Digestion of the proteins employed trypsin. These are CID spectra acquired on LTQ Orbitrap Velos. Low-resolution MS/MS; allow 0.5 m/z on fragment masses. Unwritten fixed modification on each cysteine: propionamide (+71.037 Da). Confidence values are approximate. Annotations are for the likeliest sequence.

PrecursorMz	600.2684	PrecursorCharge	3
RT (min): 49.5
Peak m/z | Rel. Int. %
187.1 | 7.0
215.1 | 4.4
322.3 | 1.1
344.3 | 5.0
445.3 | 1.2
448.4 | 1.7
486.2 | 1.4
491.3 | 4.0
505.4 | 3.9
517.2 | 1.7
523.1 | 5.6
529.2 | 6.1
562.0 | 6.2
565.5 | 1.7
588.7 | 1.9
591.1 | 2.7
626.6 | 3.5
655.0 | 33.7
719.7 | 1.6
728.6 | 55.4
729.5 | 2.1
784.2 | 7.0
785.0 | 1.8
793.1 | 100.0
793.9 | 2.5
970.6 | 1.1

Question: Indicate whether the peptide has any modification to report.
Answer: Yes, namely oxidation on M14.

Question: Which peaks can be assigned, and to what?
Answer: y2 = 322.3; y8++ = 505.4; y9++ = 562.0; y10++ = 626.6; y11++ = 655.0; y12++ = 728.6; y13++ = 793.1; y13+++ = 529.2; b3 = 344.3; b4 = 491.3; y13-H2O++ = 784.2

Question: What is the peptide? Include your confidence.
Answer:
1. DVEFGELNSQDKDM[+15.9949]R (confidence 99%)

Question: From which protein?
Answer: Leucine--tRNA ligase (leuS, Q182K8), residues 634 to 648.

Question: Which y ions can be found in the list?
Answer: y2, y8, y9, y10, y11, y12 and y13.